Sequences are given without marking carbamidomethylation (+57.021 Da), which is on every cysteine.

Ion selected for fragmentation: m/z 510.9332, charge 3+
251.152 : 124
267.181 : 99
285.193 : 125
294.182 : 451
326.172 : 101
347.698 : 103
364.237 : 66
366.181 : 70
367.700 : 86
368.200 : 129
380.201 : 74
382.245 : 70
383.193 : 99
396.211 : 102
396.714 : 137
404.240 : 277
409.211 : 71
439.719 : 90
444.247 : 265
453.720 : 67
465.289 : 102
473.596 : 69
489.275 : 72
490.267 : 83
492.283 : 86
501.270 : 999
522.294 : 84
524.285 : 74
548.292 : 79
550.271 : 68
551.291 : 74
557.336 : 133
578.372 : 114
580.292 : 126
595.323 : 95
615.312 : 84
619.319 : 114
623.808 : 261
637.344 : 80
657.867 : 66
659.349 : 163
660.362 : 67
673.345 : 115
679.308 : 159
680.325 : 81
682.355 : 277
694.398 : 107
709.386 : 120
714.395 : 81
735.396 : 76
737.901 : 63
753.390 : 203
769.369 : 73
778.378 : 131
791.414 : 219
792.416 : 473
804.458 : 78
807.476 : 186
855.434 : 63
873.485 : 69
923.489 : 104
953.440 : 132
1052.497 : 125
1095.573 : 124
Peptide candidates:
  GKVSGNDTLHLDFK, almost certain, 99%
Formula: C67H107N19O22; Monoisotopic mass: 1529.7838 Da; Mass error: -3.9 ppm; Matched intensity: 19%; Bonds covered: 8 of 13; Organism: Myxococcus xanthus; Precursor neutral mass: 1529.778 Da
Fragment matches: b3-H2O at 267.18, b3 at 285.19, y2 at 294.18, y3 at 409.21, y4 at 522.29, y10^2 at 580.29, b12^2 at 619.32, y11^2 at 623.81, y5 at 659.35, y12^2 at 673.35, y7 at 873.49

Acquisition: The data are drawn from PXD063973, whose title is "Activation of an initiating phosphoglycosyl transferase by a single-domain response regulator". This one is from Myxococcus xanthus DK 1622. Conditions of this sample: strain: DK1622 background; material: cells. The peptides result from digestion with trypsin. Acquired on Orbitrap Exploris 480 with HCD.